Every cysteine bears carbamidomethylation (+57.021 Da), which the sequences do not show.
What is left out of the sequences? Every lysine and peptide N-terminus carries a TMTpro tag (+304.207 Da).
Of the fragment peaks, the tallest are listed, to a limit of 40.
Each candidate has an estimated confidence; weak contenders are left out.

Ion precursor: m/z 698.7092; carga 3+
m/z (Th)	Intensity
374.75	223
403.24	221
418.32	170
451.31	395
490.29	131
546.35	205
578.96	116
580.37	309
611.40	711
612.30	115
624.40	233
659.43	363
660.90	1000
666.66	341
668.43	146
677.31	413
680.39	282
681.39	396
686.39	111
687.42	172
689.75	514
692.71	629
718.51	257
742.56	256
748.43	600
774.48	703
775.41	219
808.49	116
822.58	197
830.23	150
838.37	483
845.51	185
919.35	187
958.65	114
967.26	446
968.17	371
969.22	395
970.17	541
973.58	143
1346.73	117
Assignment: LQIN(deam)AQNCVHCK
Match probability: 99%
Chemical formula: C76[13C]14H150N22[15N]4O26S2 | Monoisotopic mass: 2093.1007 Da | Precursor mass error: +2.4 ppm | Bonds covered: 10 of 11 | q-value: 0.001 | Organism: Rattus norvegicus | Measured neutral mass: 2093.106 Da | Order not fixed by the main ion series: N7-C8
Annotation: 451.31 -> y1 | 611.40 -> y2 | 748.43 -> y3 | 660.90 -> y8 2+ | 718.51 -> y9 2+ | 418.32 -> b1 | 546.35 -> b2 | 659.43 -> b3 | 774.48 -> b4 | 845.51 -> b5 | 973.58 -> b6 | 624.40 -> b8 2+ | 1346.73 -> b9 | 742.56 -> b10 2+ | 822.58 -> b11 2+ | 374.75 -> y3 2+ or y6 3+ | 692.71 -> precursor-H2O 3+ | 612.30 -> y2 isotope | 775.41 -> b4 isotope

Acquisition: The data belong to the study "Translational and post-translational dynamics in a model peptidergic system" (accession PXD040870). The sample comes from Rattus norvegicus. Proteins were digested with trypsin. These are CID spectra acquired on Orbitrap Fusion Lumos. Fragments were measured at unit resolution, so match them within 0.5 m/z.